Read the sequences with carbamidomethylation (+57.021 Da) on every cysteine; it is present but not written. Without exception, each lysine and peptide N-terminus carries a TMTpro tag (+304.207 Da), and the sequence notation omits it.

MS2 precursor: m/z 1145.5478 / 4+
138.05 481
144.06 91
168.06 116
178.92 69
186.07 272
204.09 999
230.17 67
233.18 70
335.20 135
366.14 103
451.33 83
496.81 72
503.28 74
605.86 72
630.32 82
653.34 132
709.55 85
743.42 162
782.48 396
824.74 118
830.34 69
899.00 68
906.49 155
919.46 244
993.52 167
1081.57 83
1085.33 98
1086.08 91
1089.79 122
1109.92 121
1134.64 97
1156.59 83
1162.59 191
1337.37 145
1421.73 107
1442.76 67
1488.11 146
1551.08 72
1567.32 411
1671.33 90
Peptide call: not identified

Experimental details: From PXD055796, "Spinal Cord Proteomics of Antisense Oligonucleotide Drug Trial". The sample was obtained from Homo sapiens. Experimental condition: run type: fraction series; material: spinal cord tissue; extract: high-pH reversed-phase peptide fraction; fraction: 28. The enzyme used for digestion was trypsin. How were the spectra acquired? On Orbitrap Astral, using HCD.